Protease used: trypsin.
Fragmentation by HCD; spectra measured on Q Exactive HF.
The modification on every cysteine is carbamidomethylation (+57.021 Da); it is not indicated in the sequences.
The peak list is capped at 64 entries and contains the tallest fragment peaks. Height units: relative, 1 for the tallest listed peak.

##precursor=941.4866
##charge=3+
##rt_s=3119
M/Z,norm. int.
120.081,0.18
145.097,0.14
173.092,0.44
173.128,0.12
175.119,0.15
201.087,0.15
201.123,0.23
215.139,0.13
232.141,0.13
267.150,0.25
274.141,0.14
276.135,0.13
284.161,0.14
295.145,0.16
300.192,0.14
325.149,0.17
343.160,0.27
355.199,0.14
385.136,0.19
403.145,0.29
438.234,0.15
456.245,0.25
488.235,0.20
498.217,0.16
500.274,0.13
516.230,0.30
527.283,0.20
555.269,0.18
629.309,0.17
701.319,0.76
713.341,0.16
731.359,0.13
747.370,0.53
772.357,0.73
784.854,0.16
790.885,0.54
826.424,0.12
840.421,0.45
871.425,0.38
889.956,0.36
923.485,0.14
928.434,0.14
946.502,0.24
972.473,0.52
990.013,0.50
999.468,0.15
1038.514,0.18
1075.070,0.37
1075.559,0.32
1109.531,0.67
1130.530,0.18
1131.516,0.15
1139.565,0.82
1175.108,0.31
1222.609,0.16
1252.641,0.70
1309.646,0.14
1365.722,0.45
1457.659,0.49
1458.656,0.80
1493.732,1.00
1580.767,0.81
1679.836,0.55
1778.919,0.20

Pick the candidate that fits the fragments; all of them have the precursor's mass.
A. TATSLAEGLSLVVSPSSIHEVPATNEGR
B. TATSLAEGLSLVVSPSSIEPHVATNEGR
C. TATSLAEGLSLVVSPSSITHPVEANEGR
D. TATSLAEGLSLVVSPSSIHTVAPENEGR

TATSLAEGLSLVVSPSSIHTVAPENEGR, labeled D. Matches among the b and y ions: 23 for A, 22 for B, 23 for C and 25 for D.

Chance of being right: 0.99
Peak labels:
| m/z | ion |
|---|---|
| 1493.732 | y14+ |
| 1580.767 | y15+ |
| 701.319 | y6+ |
| 772.357 | y7+ |
| 1109.531 | y10+ |
| 1679.836 | y16+ |
| 790.885 | y15++ |
| 747.370 | y14++ |
| 972.473 | y9+ |
| 990.013 | y19++ |
| 840.421 | y16++ |
| 173.092 | b2+ |
| 871.425 | y8+ |
| 1075.070 | y21++ |
| 889.956 | y17++ |
| 1175.108 | y23++ |
| 343.160 | b4-H2O+ |
| 456.245 | b5-H2O+ |
| 946.502 | y18++ |
| 201.123 | internal-SL |
| 527.283 | b6-H2O+ |
| 1778.919 | y17+ |
| 555.269 | y10++ |
| 713.341 | b8-H2O+ |
| 1222.609 | y11+ |
| 201.087 | internal-AE |
| 175.119 | y1+ |
| 284.161 | internal-VSP |
| 300.192 | internal-SLV |
| 274.141 | b3+ |
| 145.097 | a2+ |
| 1309.646 | y12+ |
| 731.359 | b8+ |
| 232.141 | y2+ |
| 826.424 | b9-H2O+ |
| 173.128 | internal-SL-CO |